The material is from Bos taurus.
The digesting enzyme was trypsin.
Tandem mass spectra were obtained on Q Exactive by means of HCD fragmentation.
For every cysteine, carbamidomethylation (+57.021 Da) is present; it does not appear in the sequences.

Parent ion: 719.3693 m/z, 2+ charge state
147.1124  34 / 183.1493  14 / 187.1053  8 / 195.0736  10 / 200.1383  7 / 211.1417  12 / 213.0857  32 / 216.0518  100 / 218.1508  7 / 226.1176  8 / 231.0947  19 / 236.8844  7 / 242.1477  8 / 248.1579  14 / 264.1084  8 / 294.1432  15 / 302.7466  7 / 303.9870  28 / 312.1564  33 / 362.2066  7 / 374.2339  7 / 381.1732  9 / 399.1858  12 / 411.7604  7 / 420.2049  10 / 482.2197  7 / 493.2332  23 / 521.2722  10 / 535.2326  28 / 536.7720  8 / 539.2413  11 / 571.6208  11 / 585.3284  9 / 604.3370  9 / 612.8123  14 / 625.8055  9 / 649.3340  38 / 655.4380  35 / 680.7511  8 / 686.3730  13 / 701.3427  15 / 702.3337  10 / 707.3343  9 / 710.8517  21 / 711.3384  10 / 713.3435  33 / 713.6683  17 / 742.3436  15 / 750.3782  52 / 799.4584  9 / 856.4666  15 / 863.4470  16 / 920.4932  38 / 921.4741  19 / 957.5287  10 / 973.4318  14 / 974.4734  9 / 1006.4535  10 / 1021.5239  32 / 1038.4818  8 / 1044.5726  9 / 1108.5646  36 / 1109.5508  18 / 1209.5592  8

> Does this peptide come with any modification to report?
Yes, as follows: oxidation on M11.

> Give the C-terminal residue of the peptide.
It is lysine (K).

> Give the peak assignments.
147.1124 = y1 | 218.1508 = y2 | 374.2339 = y4 | 521.2722 = y5 | 649.3340 = y7 | 750.3782 = y8 | 920.4932 = y10 | 1021.5239 = y11 | 1108.5646 = y12 | 231.0947 = b2 | 200.1383 = y2-H2O | 957.5287 = y11-CH4SO | 213.0857 = b2-H2O | 312.1564 = b3-H2O | 399.1858 = b4-H2O | 710.8517 = prec-NH3^2

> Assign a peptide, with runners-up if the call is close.
ETVSTGLTGAM[Oxidation]GVAK
Confidence in the match: 0.99
Also possible: -

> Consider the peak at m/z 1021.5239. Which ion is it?
The ion y11 accounts for m/z 1021.5239: the last 11 residues (TGLTGAMGVAK), charge 1+.

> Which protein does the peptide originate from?
Perilipin-4 (PLIN4, A0A3Q1LS93), residues 368 to 382.